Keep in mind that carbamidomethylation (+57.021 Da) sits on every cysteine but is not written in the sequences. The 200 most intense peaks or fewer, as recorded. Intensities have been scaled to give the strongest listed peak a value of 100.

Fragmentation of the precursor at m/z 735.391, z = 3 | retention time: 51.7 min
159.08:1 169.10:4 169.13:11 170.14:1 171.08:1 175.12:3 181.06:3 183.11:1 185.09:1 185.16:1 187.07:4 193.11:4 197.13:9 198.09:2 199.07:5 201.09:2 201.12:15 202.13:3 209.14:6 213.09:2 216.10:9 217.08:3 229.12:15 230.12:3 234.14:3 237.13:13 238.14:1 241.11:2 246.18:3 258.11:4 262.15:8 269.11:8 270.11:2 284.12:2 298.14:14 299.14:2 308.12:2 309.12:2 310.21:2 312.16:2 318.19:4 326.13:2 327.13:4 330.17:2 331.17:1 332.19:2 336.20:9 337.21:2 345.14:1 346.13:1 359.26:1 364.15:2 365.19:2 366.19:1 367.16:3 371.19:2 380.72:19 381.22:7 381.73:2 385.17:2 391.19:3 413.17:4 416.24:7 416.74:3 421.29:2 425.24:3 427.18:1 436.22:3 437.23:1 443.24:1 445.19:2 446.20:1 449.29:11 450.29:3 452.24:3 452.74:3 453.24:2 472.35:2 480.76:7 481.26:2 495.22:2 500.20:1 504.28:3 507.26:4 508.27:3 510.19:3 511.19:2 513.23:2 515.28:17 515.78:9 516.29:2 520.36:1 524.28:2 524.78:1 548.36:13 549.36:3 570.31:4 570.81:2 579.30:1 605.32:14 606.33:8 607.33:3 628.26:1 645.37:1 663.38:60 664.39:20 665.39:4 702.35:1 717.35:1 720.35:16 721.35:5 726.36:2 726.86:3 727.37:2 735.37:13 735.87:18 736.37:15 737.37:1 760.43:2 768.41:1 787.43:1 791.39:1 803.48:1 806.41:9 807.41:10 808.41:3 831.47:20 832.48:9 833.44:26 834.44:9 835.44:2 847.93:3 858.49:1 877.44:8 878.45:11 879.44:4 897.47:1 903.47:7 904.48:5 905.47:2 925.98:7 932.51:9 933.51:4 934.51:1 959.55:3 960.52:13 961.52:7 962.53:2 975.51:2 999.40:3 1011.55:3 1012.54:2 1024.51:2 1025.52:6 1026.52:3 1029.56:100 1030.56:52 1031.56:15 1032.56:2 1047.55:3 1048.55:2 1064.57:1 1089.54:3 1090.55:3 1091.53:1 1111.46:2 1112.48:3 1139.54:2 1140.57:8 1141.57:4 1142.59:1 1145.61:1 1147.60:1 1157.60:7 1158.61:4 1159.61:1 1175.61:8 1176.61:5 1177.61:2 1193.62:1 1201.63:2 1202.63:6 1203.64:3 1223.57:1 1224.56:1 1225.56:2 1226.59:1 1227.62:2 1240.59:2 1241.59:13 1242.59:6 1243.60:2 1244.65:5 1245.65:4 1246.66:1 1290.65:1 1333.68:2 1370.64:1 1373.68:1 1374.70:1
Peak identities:
1029.56 y9
663.38 b6
1030.56 y9 isotope
833.44 y7
831.47 b8
664.39 b6 isotope
380.72 b7²⁺
515.28 y9²⁺
720.35 y6
1031.56 y9 2nd isotope
605.32 y5
298.14 int PAE
548.36 b5
960.52 b9
237.13 b2
169.13 int PV-CO
449.29 b4
878.45 y16²⁺
515.78 y9²⁺ isotope
834.44 y7 isotope
832.48 b8 isotope
336.20 b3
197.13 int PV
216.10 int SQ
932.51 y8
262.15 y2
1175.61 b11
416.24 b8²⁺
961.52 b9 isotope
480.76 b9²⁺
381.22 b7²⁺ isotope
925.98 y17-H2O²⁺
209.14 a2
1244.65 y11
1176.61 b11 isotope
721.35 y6 isotope
199.07 int ES-H2O
169.10 int PA
1245.65 y11 isotope
933.51 y8 isotope
318.19 b3-H2O
413.17 int DPAE
327.13 int ESQ-H2O
665.39 b6 2nd isotope
570.31 y10-H2O²⁺
549.36 b5 isotope
391.19 y3
217.08 int ES
175.12 y1
416.74 b8²⁺ isotope
1047.55 b10
504.28 y4
425.24 int IVDP
1011.55 y9-H2O
450.29 b4 isotope
1012.54 y9-H2O isotope
516.29 y9²⁺ 2nd isotope
481.26 b9²⁺ isotope
385.17 int PAES
299.14 int PAE isotope
201.09 int AE
198.09 int SQ-H2O
1227.62 y11-NH3
1032.56 y9 3rd isotope
962.53 b9 2nd isotope
310.21 int PVL
513.23 int PAESQ
835.44 y7 2nd isotope
1048.55 b10 isotope
760.43 b7
381.73 b7²⁺ 2nd isotope
284.12 int DPA
524.28 b10²⁺
337.21 b3 isotope
1177.61 b11 2nd isotope
570.81 y10-H2O²⁺ isotope
213.09 int DP
332.19 b6²⁺
421.29 a4
975.51 y18-H2O²⁺
312.16 int VDP
645.37 b6-H2O
520.36 a5
803.48 a8
1373.68 y12
1374.70 y12 isotope
170.14 int PV-CO isotope
345.14 int ESQ
238.14 b2 isotope
1147.60 a11
185.09 int DP-CO
524.78 b10²⁺ isotope
934.51 y8 2nd isotope
1246.66 y11 2nd isotope
Rank 1: HVVIVDPAESQPVLDTLESR [confident]
Mods: none | Backbone bonds with an ion: 18 of 19 | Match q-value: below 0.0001 | From protein: Hydroxyacylglutathione hydrolase (gloB, Q7N809) | Species: Photorhabdus laumondii | Neutral mass: 2203.151 Da | Order not fixed by the main ion series: H1-V2
Further peaks fit a co-eluting peptide: VETDFAAEVAAMSK, charge 2, m/z 734.85; its peaks: b2 229.12, y2 234.14, b3 330.17, y3 365.19, y4 436.22, b4 445.19, y5 507.26, y6 606.33, y7 735.37, y8 806.41, y9 877.44, y10 1024.51, y11 1139.54, y12 1240.59

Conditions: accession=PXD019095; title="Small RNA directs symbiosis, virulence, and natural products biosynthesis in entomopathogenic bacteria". The biological material was derived from Photorhabdus laumondii. Digestion enzyme: trypsin. Mass spectrometer: Q Exactive.